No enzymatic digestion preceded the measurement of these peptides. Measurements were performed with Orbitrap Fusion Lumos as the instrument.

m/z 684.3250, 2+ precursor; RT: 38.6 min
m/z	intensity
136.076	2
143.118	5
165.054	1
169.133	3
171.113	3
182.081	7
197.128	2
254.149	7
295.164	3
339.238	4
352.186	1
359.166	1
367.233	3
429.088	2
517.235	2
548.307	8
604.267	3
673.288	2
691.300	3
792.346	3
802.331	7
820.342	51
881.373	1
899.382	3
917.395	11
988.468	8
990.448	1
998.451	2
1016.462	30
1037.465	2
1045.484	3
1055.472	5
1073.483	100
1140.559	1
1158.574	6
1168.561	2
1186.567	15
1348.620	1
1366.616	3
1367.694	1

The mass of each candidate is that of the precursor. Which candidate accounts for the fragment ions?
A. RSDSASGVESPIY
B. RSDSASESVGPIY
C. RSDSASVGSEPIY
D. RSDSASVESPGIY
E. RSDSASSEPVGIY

The peptide is RSDSASSEPVGIY (E). Ion types: b and y; matched: 7 for A, 9 for B, 7 for C, 9 for D and 13 for E.

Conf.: 0.99
Peaks accounted for: Imm-Y 136.076, internal GI-CO 143.118, internal PV-CO 169.133, internal GI 171.113, y1 182.081, internal PV 197.128, internal PVG 254.149, y2 295.164, y3 352.186, b3 359.166, internal PVGI 367.233, b5 517.235, y5 548.307, b6 604.267, b7-H2O 673.288, b7 691.300, a8 792.346, b8-H2O 802.331, b8 820.342, b9-H2O 899.382, b9 917.395, a10 988.468, b10-H2O 998.451, b10 1016.462, a11 1045.484, b11-H2O 1055.472, b11 1073.483, a12 1158.574, b12-H2O 1168.561, b12 1186.567